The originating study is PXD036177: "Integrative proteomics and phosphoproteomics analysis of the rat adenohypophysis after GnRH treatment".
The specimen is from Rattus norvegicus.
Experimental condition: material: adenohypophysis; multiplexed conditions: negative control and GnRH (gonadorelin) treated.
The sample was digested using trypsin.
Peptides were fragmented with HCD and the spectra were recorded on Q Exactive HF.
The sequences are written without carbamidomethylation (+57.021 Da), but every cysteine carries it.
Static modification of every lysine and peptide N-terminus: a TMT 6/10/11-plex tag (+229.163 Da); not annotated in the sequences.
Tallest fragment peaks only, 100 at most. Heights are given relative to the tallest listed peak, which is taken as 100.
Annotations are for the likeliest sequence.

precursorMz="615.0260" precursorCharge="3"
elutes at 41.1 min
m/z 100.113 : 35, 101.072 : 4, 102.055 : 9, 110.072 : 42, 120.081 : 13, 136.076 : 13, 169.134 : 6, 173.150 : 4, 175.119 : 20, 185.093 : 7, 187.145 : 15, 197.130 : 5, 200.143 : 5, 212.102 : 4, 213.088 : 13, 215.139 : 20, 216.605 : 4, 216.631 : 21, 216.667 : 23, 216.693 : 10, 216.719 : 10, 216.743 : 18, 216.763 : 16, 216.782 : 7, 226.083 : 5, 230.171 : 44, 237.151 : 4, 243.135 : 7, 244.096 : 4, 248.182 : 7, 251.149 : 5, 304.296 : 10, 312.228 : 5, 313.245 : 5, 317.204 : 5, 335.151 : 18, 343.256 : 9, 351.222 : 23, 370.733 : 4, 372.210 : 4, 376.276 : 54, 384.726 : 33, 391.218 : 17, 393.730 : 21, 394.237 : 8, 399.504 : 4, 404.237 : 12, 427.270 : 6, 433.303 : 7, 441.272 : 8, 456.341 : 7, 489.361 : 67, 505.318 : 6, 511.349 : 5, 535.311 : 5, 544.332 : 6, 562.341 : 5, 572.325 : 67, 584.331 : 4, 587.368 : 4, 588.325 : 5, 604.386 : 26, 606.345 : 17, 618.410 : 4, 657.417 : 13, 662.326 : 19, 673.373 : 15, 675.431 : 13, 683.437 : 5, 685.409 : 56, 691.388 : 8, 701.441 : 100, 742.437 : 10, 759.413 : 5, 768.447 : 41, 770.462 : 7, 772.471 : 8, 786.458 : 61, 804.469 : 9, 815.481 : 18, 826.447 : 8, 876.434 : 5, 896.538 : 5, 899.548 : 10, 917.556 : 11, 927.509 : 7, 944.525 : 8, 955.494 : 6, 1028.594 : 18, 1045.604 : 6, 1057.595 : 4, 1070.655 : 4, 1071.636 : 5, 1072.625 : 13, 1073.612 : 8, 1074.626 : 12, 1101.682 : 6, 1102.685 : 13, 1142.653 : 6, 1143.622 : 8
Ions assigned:
376.276 y1
489.361 y2
604.386 y3
701.441 y4
351.222 y4²⁺
815.481 y5
944.525 y6
1057.595 y7
317.204 b1
404.237 b2
572.325 b4
685.409 b5
786.458 b6
899.548 b7
1028.594 b8
587.368 y3-NH3
683.437 y4-H2O
927.509 y6-NH3
768.447 b6-H2O
544.332 a4
657.417 a5
185.093 internal-SP
187.145 internal-IT-CO
197.130 internal-IT-H2O
212.102 internal-NP
213.088 internal-PD
215.139 internal-IT
226.083 internal-EN-H2O
243.135 internal-LE
244.096 internal-EN
102.055 imm(E)
230.171 whole tag
Match: SSPAITLENPDIK - 99%
Chemical formula: C76[13C]8H141N17[15N]2O26
Precursor error: +3.1 ppm
Bond coverage: 11 of 12
Taxon: Rattus norvegicus
Measured neutral mass: 1842.056 Da
Order not shown by the fragments: P3-A4